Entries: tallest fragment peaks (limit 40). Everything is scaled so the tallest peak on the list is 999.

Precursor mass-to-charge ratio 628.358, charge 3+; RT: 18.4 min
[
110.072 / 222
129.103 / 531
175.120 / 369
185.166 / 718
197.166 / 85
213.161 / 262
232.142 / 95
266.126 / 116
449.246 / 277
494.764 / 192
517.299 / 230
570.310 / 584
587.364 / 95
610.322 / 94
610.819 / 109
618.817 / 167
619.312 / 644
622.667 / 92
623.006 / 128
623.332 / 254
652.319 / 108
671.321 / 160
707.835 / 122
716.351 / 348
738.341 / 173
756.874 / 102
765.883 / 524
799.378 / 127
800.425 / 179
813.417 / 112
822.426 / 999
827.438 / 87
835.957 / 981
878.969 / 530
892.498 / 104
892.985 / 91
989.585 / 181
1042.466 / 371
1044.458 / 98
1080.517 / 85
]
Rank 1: VIAATNRNLVEDIKNGR (fairly high)
Formula: C79H139N27O26; Theoretical neutral mass: 1882.0385 Da; Share of listed intensity explained: 31%; Backbone bonds with an ion: 5 of 16; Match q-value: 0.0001; Source protein: RNA polymerase sigma factor 54 interaction domain protein (DEACI_4130, A0A8S0Y0M9); Residues: 273-289; Protein's organism: Acididesulfobacillus acetoxydans; Order not fixed by the main ion series: A3-D12, I13-N15
Peak assignments: y1 (175.120), a2 (185.166), b2 (213.161), y2 (232.142), y10-18^2 (570.310), y5 (587.364), y15-17^2 (827.438), y15^2 (835.957), y16^2 (892.498)

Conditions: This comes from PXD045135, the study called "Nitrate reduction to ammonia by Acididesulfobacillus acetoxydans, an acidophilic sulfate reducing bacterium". Sample origin: Acididesulfobacillus acetoxydans. Conditions of this sample: strain: DSM 29876; material: cells; medium: anoxic basal medium with glycerol and yeast extract; time: mid-exponential phase; treatment: sulfate as electron acceptor (20 mM sulfate). Digestion was done with trypsin. Acquired on Orbitrap Exploris 480 with HCD.